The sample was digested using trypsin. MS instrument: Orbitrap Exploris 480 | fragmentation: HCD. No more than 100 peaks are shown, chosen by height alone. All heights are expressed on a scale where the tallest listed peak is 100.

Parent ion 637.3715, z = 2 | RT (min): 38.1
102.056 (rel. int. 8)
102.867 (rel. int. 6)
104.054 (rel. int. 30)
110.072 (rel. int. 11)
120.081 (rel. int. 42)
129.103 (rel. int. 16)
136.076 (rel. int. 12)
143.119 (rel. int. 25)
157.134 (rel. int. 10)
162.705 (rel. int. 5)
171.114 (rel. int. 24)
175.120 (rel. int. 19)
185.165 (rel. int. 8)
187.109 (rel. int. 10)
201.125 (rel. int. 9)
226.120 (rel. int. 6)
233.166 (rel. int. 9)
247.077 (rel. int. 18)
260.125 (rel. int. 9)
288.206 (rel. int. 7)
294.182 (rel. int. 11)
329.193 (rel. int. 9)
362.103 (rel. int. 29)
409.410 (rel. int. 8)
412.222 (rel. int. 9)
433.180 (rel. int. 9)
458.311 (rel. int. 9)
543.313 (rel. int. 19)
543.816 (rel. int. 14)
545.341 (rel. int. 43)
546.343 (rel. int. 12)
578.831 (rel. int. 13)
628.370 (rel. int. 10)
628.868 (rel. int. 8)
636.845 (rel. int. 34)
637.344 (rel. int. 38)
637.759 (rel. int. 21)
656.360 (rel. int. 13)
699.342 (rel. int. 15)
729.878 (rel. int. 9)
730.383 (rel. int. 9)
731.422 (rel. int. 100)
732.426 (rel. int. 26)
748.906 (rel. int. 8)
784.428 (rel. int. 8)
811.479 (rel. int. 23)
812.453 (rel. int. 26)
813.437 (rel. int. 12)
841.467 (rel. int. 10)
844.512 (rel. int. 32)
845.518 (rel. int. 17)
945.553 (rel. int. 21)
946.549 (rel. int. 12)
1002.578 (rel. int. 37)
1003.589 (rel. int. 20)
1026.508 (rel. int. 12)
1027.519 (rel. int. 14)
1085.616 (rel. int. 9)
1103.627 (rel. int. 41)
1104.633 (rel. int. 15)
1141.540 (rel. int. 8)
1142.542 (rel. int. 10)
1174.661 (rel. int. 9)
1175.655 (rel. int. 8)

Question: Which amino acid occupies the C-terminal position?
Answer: R, that is, arginine.

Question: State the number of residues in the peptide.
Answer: 12 amino acid residues.

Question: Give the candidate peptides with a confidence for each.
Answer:
1) VATGTLWSGILR, secure, 99%

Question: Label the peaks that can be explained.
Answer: 143.119 a2+, 171.114 b2+, 175.120 y1+, 260.125 internal TGT, 288.206 y2+, 412.222 b5-H2O+, 458.311 y4+, 543.313 b6+, 545.341 y5+, 546.343 y5+ M+1, 578.831 y11-H2O++, 628.370 precursor-H2O++, 628.868 precursor-H2O++ M+1, 731.422 y6+, 732.426 y6+ M+1, 844.512 y7+, 845.518 y7+ M+1, 945.553 y8+, 946.549 y8+ M+1, 1002.578 y9+, 1003.589 y9+ M+1, 1085.616 y10-H2O+, 1103.627 y10+, 1104.633 y10+ M+1, 1174.661 y11+, 1175.655 y11+ M+1